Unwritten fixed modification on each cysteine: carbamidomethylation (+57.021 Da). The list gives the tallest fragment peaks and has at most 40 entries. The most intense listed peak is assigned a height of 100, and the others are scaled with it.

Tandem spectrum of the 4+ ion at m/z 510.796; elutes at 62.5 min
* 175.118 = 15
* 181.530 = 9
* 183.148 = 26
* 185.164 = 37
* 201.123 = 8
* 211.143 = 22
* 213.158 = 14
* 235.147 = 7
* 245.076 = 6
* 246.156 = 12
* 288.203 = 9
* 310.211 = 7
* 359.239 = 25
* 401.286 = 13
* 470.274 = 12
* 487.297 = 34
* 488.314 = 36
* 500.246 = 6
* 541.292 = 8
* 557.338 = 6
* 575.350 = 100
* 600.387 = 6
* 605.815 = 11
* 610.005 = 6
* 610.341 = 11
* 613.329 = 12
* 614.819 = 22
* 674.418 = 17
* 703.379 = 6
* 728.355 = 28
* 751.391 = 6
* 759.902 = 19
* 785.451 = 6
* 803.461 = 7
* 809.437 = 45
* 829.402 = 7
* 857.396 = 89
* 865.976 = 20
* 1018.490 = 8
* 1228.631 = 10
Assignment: LVPLVNGVREFSEIQLAR
Estimated probability: 99%
Modified residues: none | Bond coverage: 9 of 17 | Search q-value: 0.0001 | From protein: Monofunctional C1-tetrahydrofolate synthase, mitochondrial (MTHFD1L, Q6UB35) | Observed mass: 2039.155 Da | Order not fixed by the main ion series: L1-V2, N6-E13
Peak annotations: 175.118 -> y1, 185.164 -> a2, 213.158 -> b2, 246.156 -> y2, 310.211 -> b3, 359.239 -> y3, 470.274 -> y4-NH3, 487.297 -> y4, 600.387 -> y5, 610.005 -> y16+++, 610.341 -> y16+++ M+1, 751.391 -> y13-NH3++, 759.902 -> y13++, 809.437 -> y14++, 865.976 -> y15++

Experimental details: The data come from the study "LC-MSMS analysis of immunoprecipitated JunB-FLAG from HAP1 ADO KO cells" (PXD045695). The origin of the sample is Homo sapiens. Sample conditions: strain: HAP1; material: cells; genotype: ADO knockout, transfected with JUNB-FLAG plasmid; health: chronic myelogenous leukemia derived cell line; treatment: non-targeting control siRNA; dose: 25 nM siRNA; medium: IMDM; extract: JUNB-FLAG immunoprecipitation (Flag-Trap), Arg-C digest. Tandem mass spectra were obtained on Orbitrap Eclipse by means of HCD fragmentation.